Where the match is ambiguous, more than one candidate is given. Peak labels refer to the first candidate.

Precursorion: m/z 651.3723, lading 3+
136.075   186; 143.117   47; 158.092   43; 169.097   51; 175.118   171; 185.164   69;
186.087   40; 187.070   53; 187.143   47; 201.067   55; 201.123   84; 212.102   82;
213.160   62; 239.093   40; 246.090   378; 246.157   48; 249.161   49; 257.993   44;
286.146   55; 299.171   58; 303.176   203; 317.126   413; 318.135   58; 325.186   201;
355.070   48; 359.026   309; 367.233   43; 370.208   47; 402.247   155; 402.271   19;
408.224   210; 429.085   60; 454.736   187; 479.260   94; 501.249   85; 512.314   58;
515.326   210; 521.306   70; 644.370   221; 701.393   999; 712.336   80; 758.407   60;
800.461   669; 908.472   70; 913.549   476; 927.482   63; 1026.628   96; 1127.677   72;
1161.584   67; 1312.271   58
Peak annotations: y1 +R = 175.118, y2 +A = 246.157, y3 +G = 303.176, y4 +V = 402.247, y5 +L = 515.326, y6 +E = 644.370, y7 +G = 701.393, y8 +V = 800.461, y9 +L = 913.549, y10 +I = 1026.628, y11 +T = 1127.677, b2 +MN = 246.090, b3 +A = 317.126, b5 +IA = 501.249, b7 +PN = 712.336, y1-NH3 = 158.092, y3-NH3 = 286.146, b9-H2O = 908.472, int(AP) = 169.097, int(LV-CO) = 185.164, int(NA) = 186.087, int(GE) = 187.070, int(PN) = 212.102, int(LV) = 213.160, int(NAI) = 299.171, int(PNL) = 325.186, int(NAIA) = 370.208
Top hit: MNAIAPNLTILVGELVGAR (firm)
Theoretical neutral mass: 1951.0925 Da; Precursor mass error: +1.3 ppm; Backbone bonds with an ion: 15 of 18; Protein: Nop domain-containing protein (PHATRDRAFT_19552, B7FW92); Species: Phaeodactylum tricornutum

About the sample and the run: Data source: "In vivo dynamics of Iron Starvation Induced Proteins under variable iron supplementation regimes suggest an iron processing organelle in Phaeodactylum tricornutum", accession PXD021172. This one is from Phaeodactylum tricornutum. The proteins underwent trypsin digestion. MS used: Q Exactive Plus.